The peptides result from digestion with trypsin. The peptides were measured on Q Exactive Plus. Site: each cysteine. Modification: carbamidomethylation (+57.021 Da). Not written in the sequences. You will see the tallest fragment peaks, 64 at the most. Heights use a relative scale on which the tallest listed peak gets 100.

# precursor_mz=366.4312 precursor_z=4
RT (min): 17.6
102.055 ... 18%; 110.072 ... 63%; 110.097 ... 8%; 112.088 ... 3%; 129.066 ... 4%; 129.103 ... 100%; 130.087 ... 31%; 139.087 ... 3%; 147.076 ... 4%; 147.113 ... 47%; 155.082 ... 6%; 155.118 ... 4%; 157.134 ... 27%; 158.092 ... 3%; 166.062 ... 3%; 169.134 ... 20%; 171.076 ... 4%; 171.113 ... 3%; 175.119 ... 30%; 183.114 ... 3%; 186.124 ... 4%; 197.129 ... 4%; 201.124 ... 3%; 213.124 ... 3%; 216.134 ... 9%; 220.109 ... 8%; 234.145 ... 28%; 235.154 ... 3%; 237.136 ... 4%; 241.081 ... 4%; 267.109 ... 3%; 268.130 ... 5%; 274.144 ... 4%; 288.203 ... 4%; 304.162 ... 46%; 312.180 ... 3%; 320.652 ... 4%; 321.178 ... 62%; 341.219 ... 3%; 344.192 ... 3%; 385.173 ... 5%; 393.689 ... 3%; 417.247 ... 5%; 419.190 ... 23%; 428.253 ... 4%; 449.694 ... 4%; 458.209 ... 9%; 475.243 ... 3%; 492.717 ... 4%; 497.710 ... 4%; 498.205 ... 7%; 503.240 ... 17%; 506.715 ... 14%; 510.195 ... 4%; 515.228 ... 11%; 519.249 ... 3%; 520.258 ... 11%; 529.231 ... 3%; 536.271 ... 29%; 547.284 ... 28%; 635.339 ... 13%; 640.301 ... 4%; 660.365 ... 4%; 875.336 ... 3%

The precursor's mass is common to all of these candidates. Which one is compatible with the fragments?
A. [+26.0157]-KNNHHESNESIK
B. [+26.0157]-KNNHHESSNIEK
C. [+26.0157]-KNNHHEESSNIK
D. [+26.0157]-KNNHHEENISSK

Option D. Matched b and y ions: 4 for A, 4 for B, 5 for C and 8 for D.

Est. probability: 85%
Assignments:
- 102.055: Imm-E
- 110.072: Imm-H
- 129.103: y1-H2O
- 130.087: y1-NH3
- 147.113: y1
- 155.118: b1
- 183.114: int(IS-H2O)
- 201.124: int(IS)
- 216.134: y2-H2O
- 234.145: y2
- 267.109: int(HE)
- 320.652: b5-NH3++
- 321.178: y3
- 385.173: b6-NH3++
- 393.689: b6++
- 449.694: b7-NH3++
- 458.209: b7++
- 503.240: b4-NH3
- 506.715: b8-NH3++
- 510.195: int(HEEN)
- 515.228: b8++
- 520.258: b4
- 640.301: b5-NH3